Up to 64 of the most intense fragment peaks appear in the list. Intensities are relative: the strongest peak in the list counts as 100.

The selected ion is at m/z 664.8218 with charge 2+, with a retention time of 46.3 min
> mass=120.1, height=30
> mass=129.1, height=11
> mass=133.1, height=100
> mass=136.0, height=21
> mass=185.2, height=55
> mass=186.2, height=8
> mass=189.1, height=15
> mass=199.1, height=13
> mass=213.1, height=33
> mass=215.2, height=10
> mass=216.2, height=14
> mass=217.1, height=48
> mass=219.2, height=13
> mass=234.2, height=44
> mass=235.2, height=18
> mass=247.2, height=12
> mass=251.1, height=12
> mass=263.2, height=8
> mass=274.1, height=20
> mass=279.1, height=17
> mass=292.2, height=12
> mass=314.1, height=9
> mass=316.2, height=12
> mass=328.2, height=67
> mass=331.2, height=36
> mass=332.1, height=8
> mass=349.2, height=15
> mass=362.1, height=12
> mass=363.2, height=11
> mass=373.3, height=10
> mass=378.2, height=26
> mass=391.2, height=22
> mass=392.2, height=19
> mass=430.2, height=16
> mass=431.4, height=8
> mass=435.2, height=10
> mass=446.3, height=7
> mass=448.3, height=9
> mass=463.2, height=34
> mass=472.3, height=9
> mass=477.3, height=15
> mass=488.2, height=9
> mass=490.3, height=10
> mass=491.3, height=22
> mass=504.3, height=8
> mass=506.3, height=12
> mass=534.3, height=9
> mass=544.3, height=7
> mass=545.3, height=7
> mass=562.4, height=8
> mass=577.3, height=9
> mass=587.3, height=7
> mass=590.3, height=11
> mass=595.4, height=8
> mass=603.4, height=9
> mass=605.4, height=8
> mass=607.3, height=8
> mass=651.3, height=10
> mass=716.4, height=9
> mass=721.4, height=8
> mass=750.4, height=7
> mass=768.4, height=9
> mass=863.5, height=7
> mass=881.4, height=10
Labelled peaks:
- imm(F), 120.1
- y1, 133.1
- imm(Y), 136.0
- a2, 185.2
- b2, 213.1
- y2-H2O, 216.2
- y2-NH3, 217.1
- y2, 234.2
- b3, 328.2
- y3-H2O, 331.2
- y3, 349.2
- y4-H2O, 430.2
- y4, 448.3
- a4, 463.2
- b4, 491.3
- a5, 562.4
- y5-H2O, 577.3
- b5, 590.3
- y5, 595.4
- b7-H2O, 716.4
- y7-H2O, 721.4
- b8-H2O, 863.5
- b8, 881.4
Rank 1: VIDYVGSFVDTN
Certainty: very strong
Alternatives: none close
Monoisotopic mass: 1327.6296 Da; Protein: Uncharacterized protein (Ccel_0254, B8I561); Protein's organism: Ruminiclostridium cellulolyticum; Peptide ends: one end was not made by the enzyme; Order not fixed by the main ion series: V1-I2, G6-S7

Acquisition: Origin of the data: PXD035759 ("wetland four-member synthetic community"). The sample: organism: Ruminiclostridium cellulolyticum + Desulfovibrio vulgaris + Methanospirillum hungatei + Methanosaeta concilii; strain: H10 + Hildenborough + JF-1 + GP6; material: cells (quad-culture cell pellet); medium: modified VM medium with 10 g/L cellulose. Protease for the digest: trypsin. Data were collected with HCD fragmentation on LTQ Orbitrap Elite. Fragment tolerance: 0.5 m/z.